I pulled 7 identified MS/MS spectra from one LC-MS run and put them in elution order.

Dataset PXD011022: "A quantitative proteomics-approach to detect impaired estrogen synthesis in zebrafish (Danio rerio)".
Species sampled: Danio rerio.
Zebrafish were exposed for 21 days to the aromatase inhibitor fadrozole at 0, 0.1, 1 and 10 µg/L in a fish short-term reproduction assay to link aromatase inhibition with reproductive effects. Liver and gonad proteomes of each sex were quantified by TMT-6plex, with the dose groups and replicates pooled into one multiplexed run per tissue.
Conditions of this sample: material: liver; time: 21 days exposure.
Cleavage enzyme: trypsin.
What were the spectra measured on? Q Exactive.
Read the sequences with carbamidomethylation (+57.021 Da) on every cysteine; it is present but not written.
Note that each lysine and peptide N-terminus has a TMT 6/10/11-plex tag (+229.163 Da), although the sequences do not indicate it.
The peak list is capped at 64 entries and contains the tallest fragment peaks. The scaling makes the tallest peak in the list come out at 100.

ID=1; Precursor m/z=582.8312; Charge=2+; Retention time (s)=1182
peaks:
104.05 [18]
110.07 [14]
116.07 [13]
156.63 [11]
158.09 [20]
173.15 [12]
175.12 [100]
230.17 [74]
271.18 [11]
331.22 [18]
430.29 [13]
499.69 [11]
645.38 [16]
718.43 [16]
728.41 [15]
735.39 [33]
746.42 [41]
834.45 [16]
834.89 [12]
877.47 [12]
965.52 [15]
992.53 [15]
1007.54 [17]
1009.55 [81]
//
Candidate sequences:
1. TVGGTTMIR (99%)
Assignments: 175.12 y1; 230.17 whole tag; 746.42 b6; 735.39 y7; 158.09 y1-NH3; 104.05 Imm-M; 331.22 b1; 645.38 b5; 834.45 y8; 718.43 a6; 728.41 b6-H2O; 430.29 b2; 877.47 b7; 271.18 y2-NH3

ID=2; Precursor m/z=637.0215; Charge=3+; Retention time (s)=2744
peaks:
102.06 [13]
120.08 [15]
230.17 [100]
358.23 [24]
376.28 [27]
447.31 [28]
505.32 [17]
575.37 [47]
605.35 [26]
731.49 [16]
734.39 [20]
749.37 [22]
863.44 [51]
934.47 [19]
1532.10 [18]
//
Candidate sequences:
1. FLDEEAPSTIQAK with an M+2 precursor (99%)
Assignments: 230.17 whole tag; 863.44 b5; 575.37 y3; 447.31 y2; 376.28 y1; 605.35 b3; 734.39 b4; 934.47 b6; 120.08 Imm-F; 102.06 Imm-E

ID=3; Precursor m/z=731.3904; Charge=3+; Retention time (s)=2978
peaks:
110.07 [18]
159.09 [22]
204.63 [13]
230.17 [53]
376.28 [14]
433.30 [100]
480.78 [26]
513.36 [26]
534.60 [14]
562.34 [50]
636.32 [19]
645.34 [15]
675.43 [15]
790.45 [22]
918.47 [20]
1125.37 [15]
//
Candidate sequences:
1. AEASGSVSIEEIDLEGK (90%)
Assignments: 433.30 y2; 230.17 whole tag; 562.34 y3; 790.45 y5; 918.47 b8; 675.43 y4; 645.34 b5; 376.28 y1

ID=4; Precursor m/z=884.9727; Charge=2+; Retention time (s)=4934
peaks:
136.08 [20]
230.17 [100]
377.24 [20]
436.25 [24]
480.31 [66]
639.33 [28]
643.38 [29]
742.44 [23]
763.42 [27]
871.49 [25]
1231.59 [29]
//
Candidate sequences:
1. IHYVEMGDGPPVLL (90%)
Assignments: 230.17 whole tag; 480.31 b2; 1231.59 b9; 643.38 b3; 871.49 b5; 742.44 b4; 136.08 Imm-Y

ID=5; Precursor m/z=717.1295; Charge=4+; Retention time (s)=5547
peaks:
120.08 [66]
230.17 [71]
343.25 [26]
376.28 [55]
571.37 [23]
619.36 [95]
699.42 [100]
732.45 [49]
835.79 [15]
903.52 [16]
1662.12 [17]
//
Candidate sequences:
1. IVEQFGQIDIMCNNAGIINEK with an M+1 precursor (90%)
Assignments: 699.42 b4; 619.36 y3; 230.17 whole tag; 120.08 Imm-F; 376.28 y1; 732.45 y4; 343.25 b1; 571.37 b3; 903.52 b6

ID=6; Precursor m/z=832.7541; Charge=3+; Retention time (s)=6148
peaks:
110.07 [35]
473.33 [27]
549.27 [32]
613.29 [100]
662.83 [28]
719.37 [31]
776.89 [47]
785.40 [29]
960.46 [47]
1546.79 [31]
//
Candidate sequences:
1. EENLNMHQVLDQTLLELNN (90%)
Assignments: 613.29 b8++; 776.89 b11++; 960.46 b6; 110.07 Imm-H; 549.27 b7++; 719.37 b10++; 662.83 b9++

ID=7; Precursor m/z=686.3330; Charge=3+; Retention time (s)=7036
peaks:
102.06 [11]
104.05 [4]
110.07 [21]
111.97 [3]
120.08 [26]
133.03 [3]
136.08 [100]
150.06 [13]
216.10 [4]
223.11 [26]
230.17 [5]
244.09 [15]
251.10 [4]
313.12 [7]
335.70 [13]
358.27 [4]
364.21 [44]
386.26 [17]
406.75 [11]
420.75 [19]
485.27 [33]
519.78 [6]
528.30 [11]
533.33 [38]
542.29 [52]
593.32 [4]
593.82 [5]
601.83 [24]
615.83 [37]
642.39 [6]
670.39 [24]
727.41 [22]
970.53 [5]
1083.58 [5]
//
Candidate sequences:
1. GVFHGIENFINEASYM (99%)
Assignments: 136.08 Imm-Y; 542.29 b8++; 364.21 b5++; 533.33 b3; 615.83 b9++; 485.27 b7++; 120.08 Imm-F; 223.11 int(SY-CO); 670.39 b4; 727.41 b5; 110.07 Imm-H; 420.75 b6++; 386.26 b2; 244.09 int(EN); 150.06 y1; 335.70 b4++; 102.06 Imm-E; 313.12 y2; 642.39 a4; 230.17 whole tag; 1083.58 b8; 104.05 Imm-M; 251.10 int(SY); 216.10 int(EN-CO); 358.27 a2